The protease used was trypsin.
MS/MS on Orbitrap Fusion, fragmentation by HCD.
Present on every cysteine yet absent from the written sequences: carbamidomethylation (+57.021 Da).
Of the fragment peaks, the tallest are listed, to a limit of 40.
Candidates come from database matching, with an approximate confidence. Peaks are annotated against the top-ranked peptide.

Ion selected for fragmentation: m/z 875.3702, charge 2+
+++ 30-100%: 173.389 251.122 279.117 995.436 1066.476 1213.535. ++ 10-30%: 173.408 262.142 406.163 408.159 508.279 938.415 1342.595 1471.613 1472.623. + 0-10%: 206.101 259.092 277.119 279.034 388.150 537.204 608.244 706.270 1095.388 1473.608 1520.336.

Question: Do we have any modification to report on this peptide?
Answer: Yes. Mods: deamidation on Q4.

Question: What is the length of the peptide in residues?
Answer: The peptide has 15 residues.

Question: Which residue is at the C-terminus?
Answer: K (lysine).

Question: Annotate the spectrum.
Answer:
mz,ion
262.142,y(2) +DK
508.279,y(4) +FV
938.415,y(8)
995.436,y(9) +G
1066.476,y(10) +A
1213.535,y(11) +F
1342.595,y(12) +Q[Deamidated]
1471.613,y(13) +E
279.117,b(2) +MF
408.159,b(3) +E
537.204,b(4) +Q[Deamidated]
251.122,a(2)
259.092,EQ[Deamidated] internal
277.119,FE internal
388.150,FEQ[Deamidated]-H2O internal
406.163,FEQ[Deamidated] internal
1472.623,y(13) isotope

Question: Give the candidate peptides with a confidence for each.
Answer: MFEQ[Deamidated]FAGGDEEFVDK
Est. probability: 0.99

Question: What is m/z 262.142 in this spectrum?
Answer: m/z 262.142 is identified as y(2), representing the last 2 residues (DK), charge 1+.

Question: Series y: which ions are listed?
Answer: y2, y4, y8, y9, y10, y11, y12 and y13.